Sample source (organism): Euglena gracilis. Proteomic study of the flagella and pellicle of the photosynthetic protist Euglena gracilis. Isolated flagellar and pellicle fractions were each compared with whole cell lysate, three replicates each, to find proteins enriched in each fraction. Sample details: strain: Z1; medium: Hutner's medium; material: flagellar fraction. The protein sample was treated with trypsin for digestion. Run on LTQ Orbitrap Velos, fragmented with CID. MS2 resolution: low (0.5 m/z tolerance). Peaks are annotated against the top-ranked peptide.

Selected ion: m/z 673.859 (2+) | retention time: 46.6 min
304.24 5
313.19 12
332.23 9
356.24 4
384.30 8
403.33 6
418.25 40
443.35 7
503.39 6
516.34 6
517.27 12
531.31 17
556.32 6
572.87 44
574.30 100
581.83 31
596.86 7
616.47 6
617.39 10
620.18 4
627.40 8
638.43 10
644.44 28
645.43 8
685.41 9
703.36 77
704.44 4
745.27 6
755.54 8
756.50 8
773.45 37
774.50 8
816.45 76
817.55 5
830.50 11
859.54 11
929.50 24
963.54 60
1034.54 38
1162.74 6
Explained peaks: {"y2": 304.24, "b3": 313.19, "a4": 356.24, "b4": 384.30, "y3": 418.25, "a5": 503.39, "y4": 517.27, "b5": 531.31, "y5-18": 556.32, "y10-18^2": 572.87, "y5": 574.30, "y10^2": 581.83, "a6": 616.47, "y11^2": 617.39, "b6-17": 627.40, "b6": 644.44, "b6+i": 645.43, "y6-18": 685.41, "y6": 703.36, "y6+i": 704.44, "b7-18": 755.54, "b7-17": 756.50, "b7": 773.45, "b7+i": 774.50, "y7": 816.45, "y7+i": 817.55, "b8": 830.50, "b9": 929.50, "y8": 963.54, "y9": 1034.54, "y10": 1162.74}
Sequences that fit:
1. IAQAFLEGVNER, probability 0.99
Modifications: none | Calculated mass: 1345.6990 Da | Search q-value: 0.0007 | Protein: malate synthase (MS-ICL, Q8LPA6) | Position in protein: 907-918